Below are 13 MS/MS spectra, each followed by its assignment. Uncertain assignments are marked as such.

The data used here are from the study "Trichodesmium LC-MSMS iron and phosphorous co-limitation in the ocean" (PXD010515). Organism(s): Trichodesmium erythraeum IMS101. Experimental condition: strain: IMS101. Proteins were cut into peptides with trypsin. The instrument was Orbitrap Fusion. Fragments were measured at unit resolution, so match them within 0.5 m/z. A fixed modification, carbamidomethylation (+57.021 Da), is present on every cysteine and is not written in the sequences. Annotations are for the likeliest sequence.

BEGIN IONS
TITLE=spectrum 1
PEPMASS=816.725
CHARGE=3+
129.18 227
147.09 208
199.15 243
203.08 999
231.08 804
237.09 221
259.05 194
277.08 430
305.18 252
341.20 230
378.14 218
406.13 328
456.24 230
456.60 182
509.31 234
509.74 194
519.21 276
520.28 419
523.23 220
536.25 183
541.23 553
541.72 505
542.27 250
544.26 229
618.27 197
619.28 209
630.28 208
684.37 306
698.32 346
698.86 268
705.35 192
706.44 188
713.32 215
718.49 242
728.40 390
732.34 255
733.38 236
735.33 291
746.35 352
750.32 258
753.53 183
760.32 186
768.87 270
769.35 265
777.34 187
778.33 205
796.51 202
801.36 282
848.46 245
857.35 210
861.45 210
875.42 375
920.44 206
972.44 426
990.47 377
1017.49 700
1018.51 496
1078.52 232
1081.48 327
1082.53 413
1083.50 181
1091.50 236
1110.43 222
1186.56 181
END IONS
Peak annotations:
- 129.18: y_1-H2O
- 147.09: y_1
- 203.08: a_2
- 231.08: b_2
- 305.18: y_3
- 378.14: b_3
- 523.23: y_5
- 541.23: y_10++
- 618.27: b_5-H2O
- 684.37: b_11++
- 801.36: y_14++
- 848.46: b_7
- 1081.48: y_10
- 1091.50: b_9
Best match: TEFEELVKDFEPGKEM(+15.99)AFSAK
Conf.: 0.90
Formula: C110H166N24O37S
Calculated mass: 2447.1566 Da
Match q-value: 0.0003

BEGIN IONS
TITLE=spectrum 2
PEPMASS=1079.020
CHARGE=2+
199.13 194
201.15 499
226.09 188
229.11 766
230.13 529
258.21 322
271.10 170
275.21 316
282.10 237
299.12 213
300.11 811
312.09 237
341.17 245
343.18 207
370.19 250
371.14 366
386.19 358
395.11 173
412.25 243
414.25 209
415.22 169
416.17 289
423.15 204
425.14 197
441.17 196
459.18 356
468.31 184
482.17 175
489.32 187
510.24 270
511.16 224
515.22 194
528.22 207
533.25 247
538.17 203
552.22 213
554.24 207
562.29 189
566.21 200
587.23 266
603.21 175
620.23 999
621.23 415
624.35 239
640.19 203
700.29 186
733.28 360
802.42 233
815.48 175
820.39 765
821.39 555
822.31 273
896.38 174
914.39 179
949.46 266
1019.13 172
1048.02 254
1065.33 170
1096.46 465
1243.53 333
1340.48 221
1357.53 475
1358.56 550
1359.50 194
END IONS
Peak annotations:
- 201.15: a_2
- 229.11: b_2
- 275.21: y_2
- 282.10: b_3-H2O
- 300.11: b_3
- 343.18: a_4
- 371.14: b_4
- 386.19: y_3-H2O
- 515.22: y_4-H2O
- 533.25: y_4
- 603.21: y_5-NH3
- 620.23: y_5
- 621.23: y_5 isotope
- 733.28: y_6
- 802.42: y_7-H2O
- 820.39: y_7
- 896.38: b_9-H2O
- 914.39: b_9
- 949.46: y_8
- 1096.46: y_9
- 1243.53: y_10
- 1357.53: y_11
Best match: VEAASQTINFFESLSEEQK
Conf.: 0.99
Formula: C94H145N23O35
Calculated mass: 2156.0273 Da
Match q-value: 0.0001

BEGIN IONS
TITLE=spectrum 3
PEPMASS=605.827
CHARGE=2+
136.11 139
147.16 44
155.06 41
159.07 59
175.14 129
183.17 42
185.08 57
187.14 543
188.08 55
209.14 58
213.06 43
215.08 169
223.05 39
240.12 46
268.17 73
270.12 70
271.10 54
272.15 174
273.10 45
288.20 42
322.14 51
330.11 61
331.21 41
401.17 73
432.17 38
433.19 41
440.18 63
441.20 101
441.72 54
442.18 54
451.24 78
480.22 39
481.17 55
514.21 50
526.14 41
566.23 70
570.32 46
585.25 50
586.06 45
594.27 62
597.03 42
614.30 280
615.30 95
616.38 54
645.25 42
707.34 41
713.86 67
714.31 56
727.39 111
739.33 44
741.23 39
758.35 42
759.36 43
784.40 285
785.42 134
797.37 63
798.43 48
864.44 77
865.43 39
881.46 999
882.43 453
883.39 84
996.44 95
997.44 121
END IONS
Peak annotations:
- 136.11: immonium Y
- 175.14: y_1
- 187.14: a_2
- 215.08: b_2
- 270.12: y_2-H2O
- 288.20: y_2
- 330.11: b_3
- 433.19: y_3-H2O
- 441.20: y_7++
- 451.24: y_3
- 614.30: y_4
- 615.30: y_4 isotope
- 727.39: y_5
- 784.40: y_6
- 785.42: y_6 isotope
- 864.44: y_7-NH3
- 865.43: y_7-NH3 isotope
- 881.46: y_7
- 882.43: y_7 isotope
- 996.44: y_8
Best match: TLDPGIYYLR
Conf.: 0.99
Formula: C57H87N13O16
Calculated mass: 1209.6394 Da
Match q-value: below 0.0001

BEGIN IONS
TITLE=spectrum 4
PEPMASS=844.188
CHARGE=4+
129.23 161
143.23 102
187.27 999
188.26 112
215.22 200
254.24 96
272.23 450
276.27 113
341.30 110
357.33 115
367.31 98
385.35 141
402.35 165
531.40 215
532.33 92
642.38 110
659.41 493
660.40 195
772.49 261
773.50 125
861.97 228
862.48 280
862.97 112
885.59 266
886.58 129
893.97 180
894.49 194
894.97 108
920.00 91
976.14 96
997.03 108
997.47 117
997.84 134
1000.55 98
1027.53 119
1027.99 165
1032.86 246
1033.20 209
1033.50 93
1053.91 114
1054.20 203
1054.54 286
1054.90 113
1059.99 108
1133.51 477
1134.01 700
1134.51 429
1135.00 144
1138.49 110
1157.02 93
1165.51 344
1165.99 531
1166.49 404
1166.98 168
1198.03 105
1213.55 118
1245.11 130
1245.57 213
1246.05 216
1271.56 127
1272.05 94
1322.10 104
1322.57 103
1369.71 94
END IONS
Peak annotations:
- 187.27: a_2
- 215.22: b_2
- 254.24: b_3-H2O
- 272.23: b_3
- 357.33: a_4
- 367.31: b_4-H2O
- 385.35: b_4
- 402.35: y_3
- 531.40: y_4
- 532.33: y_4 isotope
- 642.38: y_5-NH3
- 659.41: y_5
- 660.40: y_5 isotope
- 772.49: y_6
- 773.50: y_6 isotope
- 885.59: y_7
- 886.58: y_7 isotope
- 893.97: y_15++
- 997.47: y_26+++
- 1000.55: y_8
- 1054.20: y_28+++
- 1165.99: y_20++
- 1245.11: b_23++
Best match: TIGLLGLTFKPDTDDM(+15.99)RDAPSLDLIQELNR
Conf.: 0.90
Formula: C146H241N39O50S
Calculated mass: 3372.7235 Da
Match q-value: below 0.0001

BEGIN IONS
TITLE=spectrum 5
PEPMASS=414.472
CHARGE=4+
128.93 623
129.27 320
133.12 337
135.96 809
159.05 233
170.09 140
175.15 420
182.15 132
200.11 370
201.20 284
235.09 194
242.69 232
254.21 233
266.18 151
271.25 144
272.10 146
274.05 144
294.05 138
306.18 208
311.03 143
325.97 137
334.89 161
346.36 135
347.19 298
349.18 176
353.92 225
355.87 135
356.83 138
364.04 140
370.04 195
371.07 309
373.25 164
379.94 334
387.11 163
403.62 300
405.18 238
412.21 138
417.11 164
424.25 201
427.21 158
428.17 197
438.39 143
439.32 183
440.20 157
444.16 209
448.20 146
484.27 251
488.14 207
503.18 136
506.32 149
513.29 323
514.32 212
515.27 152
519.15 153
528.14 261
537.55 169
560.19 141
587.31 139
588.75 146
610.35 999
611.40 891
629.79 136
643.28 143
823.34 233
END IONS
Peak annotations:
- 128.93: y_1-H2O
- 371.07: b_3 or b_7++
- 484.27: b_4
- 528.14: b_10++
Best match: LEQLQGASLDNPEIK
Conf.: 0.60
Not ruled out: other (0.40)

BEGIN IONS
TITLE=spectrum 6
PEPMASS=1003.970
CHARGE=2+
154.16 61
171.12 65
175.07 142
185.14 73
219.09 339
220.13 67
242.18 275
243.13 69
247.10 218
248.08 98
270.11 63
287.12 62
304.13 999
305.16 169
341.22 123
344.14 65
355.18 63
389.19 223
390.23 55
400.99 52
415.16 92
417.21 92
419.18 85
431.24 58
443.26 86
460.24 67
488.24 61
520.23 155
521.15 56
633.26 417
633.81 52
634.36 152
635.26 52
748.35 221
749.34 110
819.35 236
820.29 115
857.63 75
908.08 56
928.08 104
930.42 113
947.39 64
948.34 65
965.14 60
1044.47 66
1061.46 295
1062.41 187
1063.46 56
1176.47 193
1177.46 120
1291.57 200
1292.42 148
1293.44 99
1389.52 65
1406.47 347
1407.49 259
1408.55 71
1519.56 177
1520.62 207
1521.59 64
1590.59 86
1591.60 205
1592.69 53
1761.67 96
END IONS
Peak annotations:
- 175.07: y_1
- 219.09: a_2
- 247.10: b_2
- 304.13: y_2 or b_3
- 389.19: a_4
- 417.21: b_4
- 419.18: y_3
- 460.24: a_5
- 488.24: b_5
- 520.23: y_4
- 521.15: y_4 isotope
- 633.26: y_5
- 748.35: y_6
- 749.34: y_6 isotope
- 819.35: y_7
- 820.29: y_7 isotope
- 930.42: y_8-NH3 or y_17++
- 947.39: y_8
- 1044.47: y_9-NH3
- 1061.46: y_9
- 1062.41: y_9 isotope
- 1176.47: y_10
- 1177.46: y_10 isotope
- 1291.57: y_11
- 1292.42: y_11 isotope
- 1389.52: y_12-NH3
- 1406.47: y_12
- 1407.49: y_12 isotope
- 1519.56: y_13
- 1520.62: y_13 isotope
- 1590.59: y_14
Best match: FVGLALDDDNQADLTDER
Conf.: 0.99
Formula: C84H131N23O34
Calculated mass: 2005.9229 Da
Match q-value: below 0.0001

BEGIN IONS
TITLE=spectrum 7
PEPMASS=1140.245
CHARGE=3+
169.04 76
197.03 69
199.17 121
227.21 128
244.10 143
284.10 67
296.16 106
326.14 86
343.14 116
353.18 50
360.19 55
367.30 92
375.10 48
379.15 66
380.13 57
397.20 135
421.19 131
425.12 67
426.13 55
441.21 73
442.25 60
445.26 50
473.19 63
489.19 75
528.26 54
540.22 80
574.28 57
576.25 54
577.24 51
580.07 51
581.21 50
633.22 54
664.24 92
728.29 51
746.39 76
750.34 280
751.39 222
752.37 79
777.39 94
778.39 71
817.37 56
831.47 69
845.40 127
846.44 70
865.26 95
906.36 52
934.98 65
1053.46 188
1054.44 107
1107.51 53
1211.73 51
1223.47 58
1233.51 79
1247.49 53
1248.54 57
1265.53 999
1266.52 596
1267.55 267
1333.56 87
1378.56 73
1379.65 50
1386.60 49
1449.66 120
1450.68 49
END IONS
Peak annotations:
- 244.10: b_2
- 326.14: b_3-NH3
- 343.14: b_3
- 375.10: y_3
- 574.28: a_5
- 633.22: y_11++
- 664.24: y_6
- 777.39: y_7
- 906.36: y_8
- 1053.46: y_9
- 1054.44: y_9 isotope
- 1247.49: y_11-H2O
- 1265.53: y_11
- 1266.52: y_11 isotope
- 1378.56: y_12
- 1379.65: y_12 isotope
- 1449.66: y_13
- 1450.68: y_13 isotope
Best match: GWVVCDIPWHPDIVPVVAIPDFELSTTEAR
Conf.: 0.90
Formula: C158H236N38O45S
Calculated mass: 3417.7067 Da
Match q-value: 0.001

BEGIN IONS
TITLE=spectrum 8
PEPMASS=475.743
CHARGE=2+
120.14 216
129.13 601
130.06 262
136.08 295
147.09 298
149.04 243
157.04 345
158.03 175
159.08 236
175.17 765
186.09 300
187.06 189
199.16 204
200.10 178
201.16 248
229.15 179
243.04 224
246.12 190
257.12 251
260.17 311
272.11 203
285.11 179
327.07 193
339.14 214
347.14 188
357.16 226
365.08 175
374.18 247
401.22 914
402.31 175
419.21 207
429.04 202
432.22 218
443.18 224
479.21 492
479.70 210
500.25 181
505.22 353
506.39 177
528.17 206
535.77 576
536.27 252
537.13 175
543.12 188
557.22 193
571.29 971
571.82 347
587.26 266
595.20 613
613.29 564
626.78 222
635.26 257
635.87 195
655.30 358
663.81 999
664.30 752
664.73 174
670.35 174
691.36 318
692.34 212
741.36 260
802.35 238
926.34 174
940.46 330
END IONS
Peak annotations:
- 129.13: y_1-H2O
- 147.09: y_1
- 243.04: b_2-NH3
- 260.17: y_2
- 347.14: b_3
- 357.16: y_3-NH3
- 374.18: y_3
- 505.22: y_4
- 587.26: y_5-NH3
- 691.36: y_6
- 802.35: y_7-NH3
Best match: MQSVMNLK
Conf.: 0.99
Formula: C39H71N11O12S2
Calculated mass: 949.4725 Da
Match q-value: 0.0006

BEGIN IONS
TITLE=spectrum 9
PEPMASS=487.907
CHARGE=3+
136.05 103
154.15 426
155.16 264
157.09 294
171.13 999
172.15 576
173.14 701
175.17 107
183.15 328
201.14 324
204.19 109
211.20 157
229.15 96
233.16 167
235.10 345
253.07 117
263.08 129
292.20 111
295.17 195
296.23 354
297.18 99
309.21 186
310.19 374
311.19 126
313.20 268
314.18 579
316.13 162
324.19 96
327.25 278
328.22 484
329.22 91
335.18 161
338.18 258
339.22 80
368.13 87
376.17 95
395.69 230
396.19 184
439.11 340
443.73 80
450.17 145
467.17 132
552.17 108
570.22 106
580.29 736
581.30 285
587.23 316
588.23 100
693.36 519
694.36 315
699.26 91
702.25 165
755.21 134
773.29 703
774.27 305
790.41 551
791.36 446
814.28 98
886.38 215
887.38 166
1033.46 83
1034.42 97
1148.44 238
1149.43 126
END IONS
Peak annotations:
- 173.14: a_2
- 183.15: b_2-H2O
- 201.14: b_2
- 204.19: y_2
- 235.10: y_6+++
- 296.23: y_8+++ or b_3-H2O
- 314.18: b_3
- 335.18: y_3
- 443.73: y_8++
- 450.17: y_4
- 570.22: y_5-NH3
- 587.23: y_5
- 588.23: y_5 isotope
- 702.25: y_6
- 773.29: y_7
- 774.27: y_7 isotope
- 886.38: y_8
- 1033.46: y_9
- 1148.44: y_10
- 1149.43: y_10 isotope
Best match: LSIDFIADHDMGK
Conf.: 0.99
Formula: C64H100N16O21S
Calculated mass: 1460.6970 Da
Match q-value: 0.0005

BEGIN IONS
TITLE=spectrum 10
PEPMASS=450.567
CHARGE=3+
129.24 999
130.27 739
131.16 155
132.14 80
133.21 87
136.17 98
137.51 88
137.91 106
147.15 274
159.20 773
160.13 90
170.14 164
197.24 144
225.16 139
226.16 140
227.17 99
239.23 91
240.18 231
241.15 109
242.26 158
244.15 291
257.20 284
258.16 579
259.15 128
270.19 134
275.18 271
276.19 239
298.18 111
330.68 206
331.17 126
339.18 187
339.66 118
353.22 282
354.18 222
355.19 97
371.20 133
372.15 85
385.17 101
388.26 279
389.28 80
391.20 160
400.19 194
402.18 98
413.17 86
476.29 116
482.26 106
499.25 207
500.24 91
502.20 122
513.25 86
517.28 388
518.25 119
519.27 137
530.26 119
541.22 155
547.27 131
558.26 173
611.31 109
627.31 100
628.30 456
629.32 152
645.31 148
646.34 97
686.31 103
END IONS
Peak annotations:
- 147.15: y_1
- 159.20: immonium W
- 257.20: y_2-H2O
- 258.16: b_2-H2O or y_2-NH3
- 275.18: y_2
- 353.22: b_5++
- 371.20: y_3-NH3
- 388.26: y_3
- 389.28: y_3 isotope
- 391.20: b_3
- 499.25: y_4-H2O
- 502.20: b_4-NH3
- 517.28: y_4
- 518.25: y_4 isotope
- 519.27: b_4
- 628.30: y_5-NH3
- 629.32: y_5-NH3 isotope
- 645.31: y_5
Best match: FKDQWQELQK
Conf.: 0.99
Formula: C62H92N16O18
Calculated mass: 1348.6776 Da
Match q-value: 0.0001

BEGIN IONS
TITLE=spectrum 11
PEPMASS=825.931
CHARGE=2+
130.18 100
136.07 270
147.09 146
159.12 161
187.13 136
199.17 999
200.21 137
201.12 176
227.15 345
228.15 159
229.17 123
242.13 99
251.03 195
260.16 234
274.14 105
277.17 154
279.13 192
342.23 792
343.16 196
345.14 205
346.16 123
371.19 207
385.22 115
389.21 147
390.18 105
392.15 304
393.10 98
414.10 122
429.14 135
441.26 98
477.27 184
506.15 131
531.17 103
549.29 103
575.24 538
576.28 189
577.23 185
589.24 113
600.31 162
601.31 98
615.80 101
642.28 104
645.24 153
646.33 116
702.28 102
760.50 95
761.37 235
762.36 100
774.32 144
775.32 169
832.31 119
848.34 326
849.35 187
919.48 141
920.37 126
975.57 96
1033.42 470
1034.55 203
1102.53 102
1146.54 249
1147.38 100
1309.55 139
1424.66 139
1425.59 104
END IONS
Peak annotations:
- 136.07: immonium Y
- 147.09: y_1
- 159.12: immonium W
- 199.17: a_2
- 227.15: b_2
- 242.13: y_2-H2O
- 260.16: y_2
- 342.23: b_3
- 371.19: y_3-H2O
- 389.21: y_3
- 477.27: a_4
- 575.24: y_4
- 576.28: y_4 isotope
- 600.31: b_5-H2O
- 761.37: y_5
- 762.36: y_5 isotope
- 848.34: y_6
- 849.35: y_6 isotope
- 919.48: y_7
- 1033.42: y_8
- 1034.55: y_8 isotope
- 1146.54: y_9
- 1147.38: y_9 isotope
- 1309.55: y_10
- 1424.66: y_11
- 1425.59: y_11 isotope
Best match: IIDYLNASWWELK
Conf.: 0.99
Formula: C80H115N17O21
Calculated mass: 1649.8453 Da
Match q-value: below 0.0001

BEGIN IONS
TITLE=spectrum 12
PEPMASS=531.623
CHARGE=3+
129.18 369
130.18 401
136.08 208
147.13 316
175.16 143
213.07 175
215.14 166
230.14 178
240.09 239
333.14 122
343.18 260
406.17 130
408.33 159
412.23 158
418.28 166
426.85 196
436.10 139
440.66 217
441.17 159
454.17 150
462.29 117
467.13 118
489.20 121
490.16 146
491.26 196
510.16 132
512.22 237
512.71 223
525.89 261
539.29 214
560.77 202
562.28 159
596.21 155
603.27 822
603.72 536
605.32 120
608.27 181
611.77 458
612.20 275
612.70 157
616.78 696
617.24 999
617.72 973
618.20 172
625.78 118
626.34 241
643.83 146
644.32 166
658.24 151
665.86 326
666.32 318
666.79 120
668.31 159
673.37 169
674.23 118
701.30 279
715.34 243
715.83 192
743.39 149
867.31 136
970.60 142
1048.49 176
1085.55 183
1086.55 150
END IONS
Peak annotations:
- 129.18: y_1-H2O
- 147.13: y_1
- 230.14: a_2
- 240.09: b_2-H2O
- 343.18: y_3 or a_3
- 489.20: y_12+++
- 490.16: b_4-H2O
- 491.26: b_4-NH3
- 525.89: precursor-H2O+++
- 605.32: b_5-H2O
- 611.77: y_10++
- 616.78: b_10-H2O++
- 625.78: b_10++
- 668.31: y_11++
- 970.60: y_8
- 1085.55: y_9
- 1086.55: y_9 isotope
Best match: QEIHDNFRPLPVK
Conf.: 0.90
Formula: C72H113N21O20
Calculated mass: 1591.8471 Da

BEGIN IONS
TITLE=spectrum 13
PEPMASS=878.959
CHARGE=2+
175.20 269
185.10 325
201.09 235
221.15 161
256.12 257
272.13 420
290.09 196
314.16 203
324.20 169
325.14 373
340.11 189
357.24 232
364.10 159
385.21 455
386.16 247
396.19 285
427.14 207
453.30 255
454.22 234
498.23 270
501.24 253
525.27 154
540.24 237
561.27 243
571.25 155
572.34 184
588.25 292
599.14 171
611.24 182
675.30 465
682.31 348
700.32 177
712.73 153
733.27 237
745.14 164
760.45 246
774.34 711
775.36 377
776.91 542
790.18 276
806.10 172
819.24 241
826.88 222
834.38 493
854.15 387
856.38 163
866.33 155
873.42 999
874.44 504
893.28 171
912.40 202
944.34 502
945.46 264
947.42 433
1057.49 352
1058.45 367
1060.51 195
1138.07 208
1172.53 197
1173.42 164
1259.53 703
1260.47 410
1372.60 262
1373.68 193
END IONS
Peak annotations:
- 175.20: y_1
- 185.10: b_2
- 256.12: b_3
- 272.13: y_2
- 357.24: a_4
- 385.21: b_4
- 386.16: y_3
- 498.23: b_5
- 501.24: y_4
- 571.25: y_5-NH3
- 588.25: y_5
- 675.30: y_6
- 682.31: b_7-H2O
- 700.32: b_7
- 774.34: y_7
- 775.36: y_7 isotope
- 856.38: y_8-NH3
- 873.42: y_8
- 874.44: y_8 isotope
- 944.34: y_9
- 945.46: y_9 isotope
- 1057.49: y_10
- 1172.53: y_11
- 1173.42: y_11 isotope
- 1259.53: y_12
- 1260.47: y_12 isotope
- 1372.60: y_13
- 1373.68: y_13 isotope
Best match: IAAELSDLAVVSSDNPR
Conf.: 0.99
Formula: C74H125N21O28
Calculated mass: 1755.9003 Da
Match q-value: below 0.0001